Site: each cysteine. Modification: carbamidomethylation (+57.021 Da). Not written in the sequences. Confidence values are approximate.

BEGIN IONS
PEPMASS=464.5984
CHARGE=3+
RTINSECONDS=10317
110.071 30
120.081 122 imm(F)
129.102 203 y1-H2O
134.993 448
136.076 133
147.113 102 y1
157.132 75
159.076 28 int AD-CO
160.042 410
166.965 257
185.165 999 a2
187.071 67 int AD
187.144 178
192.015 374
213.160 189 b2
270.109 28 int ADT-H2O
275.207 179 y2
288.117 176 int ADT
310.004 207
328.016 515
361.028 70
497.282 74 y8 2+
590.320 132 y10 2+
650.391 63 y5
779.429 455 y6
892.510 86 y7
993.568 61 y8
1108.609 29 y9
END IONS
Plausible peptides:
1) VIADTIEDFIKK (almost certain)
Theoretical neutral mass: 1390.7708 Da; Mass error: +1.9 ppm; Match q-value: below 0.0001; From protein: Hemerythrin-like domain-containing protein (PP_0536, Q88QF8); Location: 108-119; Residues the ladder does not order: V1-I2, D8-I10

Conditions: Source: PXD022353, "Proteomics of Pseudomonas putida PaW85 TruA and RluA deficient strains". organism=Pseudomonas putida KT2440. The sample: strain: PaW85 (KT2440 isogenic); material: whole cells; genotype: truA deletion; medium: M9 glucose + casamino acids; time: mid-log phase. The proteins had been digested by trypsin. Instrument: LTQ Orbitrap XL.